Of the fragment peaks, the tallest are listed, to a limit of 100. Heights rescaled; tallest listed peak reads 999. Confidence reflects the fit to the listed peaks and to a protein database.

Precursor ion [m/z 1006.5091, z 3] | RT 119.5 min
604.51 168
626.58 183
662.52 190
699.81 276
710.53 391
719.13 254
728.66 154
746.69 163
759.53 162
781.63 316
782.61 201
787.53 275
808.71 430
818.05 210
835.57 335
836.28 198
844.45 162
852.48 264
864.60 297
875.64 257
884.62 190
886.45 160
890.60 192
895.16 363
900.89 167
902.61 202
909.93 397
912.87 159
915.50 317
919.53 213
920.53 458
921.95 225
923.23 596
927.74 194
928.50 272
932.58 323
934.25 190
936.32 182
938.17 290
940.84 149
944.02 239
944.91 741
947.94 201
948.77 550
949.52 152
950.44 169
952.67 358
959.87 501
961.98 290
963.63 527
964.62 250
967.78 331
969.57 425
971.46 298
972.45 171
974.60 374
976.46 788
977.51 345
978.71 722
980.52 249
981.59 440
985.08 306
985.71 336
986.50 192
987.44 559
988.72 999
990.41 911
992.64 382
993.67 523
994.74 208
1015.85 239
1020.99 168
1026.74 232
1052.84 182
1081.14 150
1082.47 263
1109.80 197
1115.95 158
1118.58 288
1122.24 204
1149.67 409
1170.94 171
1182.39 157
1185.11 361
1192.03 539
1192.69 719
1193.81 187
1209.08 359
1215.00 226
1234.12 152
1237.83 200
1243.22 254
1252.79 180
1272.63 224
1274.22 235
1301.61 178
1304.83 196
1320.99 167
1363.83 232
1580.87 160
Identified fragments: 728.66 b13++ | 1052.84 b19++ | 1185.11 b21++ | 662.52 b6-H2O | 781.63 b7 or y13++
Sequence: LIPSLRTYAEPLTAAMVEFYTMSQER [high]
Formula: C135H213N33O41S2
Calculated mass: 3016.5038 Da
Precursor mass error: +0.5 ppm
Bonds covered: 3 of 25
Taxon: Homo sapiens

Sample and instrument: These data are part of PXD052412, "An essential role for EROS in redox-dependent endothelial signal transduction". The sample under study is from Homo sapiens. Protease: trypsin. MS instrument: LTQ Orbitrap Elite | fragmentation: CID. Expect fragment mass errors of up to 0.5 m/z.